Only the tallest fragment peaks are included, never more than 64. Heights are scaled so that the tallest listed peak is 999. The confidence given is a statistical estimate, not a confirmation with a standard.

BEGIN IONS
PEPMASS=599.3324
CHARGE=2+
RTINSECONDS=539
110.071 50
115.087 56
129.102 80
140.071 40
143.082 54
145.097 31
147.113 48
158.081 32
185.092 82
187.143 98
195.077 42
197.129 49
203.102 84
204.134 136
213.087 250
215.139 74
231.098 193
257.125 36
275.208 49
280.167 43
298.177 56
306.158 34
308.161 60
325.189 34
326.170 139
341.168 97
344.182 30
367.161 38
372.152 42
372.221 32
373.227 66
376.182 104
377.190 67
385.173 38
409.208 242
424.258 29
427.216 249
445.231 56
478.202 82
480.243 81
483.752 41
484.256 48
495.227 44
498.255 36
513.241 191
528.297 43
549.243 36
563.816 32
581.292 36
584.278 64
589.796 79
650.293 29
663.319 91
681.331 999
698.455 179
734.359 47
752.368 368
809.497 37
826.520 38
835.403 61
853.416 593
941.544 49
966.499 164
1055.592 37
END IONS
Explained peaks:
115.087,a2
129.102,y1-H2O
143.082,b2
147.113,y1
257.125,b3
275.208,y2
372.152,b4
528.297,y9²⁺
563.816,y10²⁺
698.455,y6
809.497,y7-NH3
826.520,y7
941.544,y8
1055.592,y9
Best hit: AANDQPNLVKK
Estimated confidence: probable
Modifications: none
Error: -0.9 ppm
Protein match: Alpha-N-acetylglucosaminidase (Amuc_1220, B2URG0)
Protein's organism: Akkermansia muciniphila
Neutral mass: 1196.650 Da
Another precursor seems to contribute: ETITAPAHGDGK/2 at m/z 598.80, with y2 204.134, b2 231.098, b3 344.182, y4 376.182, b4 445.231, y5 513.241, y6 584.278, y7 681.331, y8 752.368, y9 853.416, y10 966.499

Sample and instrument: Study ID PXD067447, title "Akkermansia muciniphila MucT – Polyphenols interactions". The sample was obtained from Akkermansia muciniphila ATCC BAA-835. Sample conditions: strain: MucT (ATCC BAA-835); material: cells; medium: basal medium; treatment: vehicle control; time: 21 h. Peptides were produced with trypsin as the protease. Instrument = Orbitrap Exploris 480; fragmentation = HCD.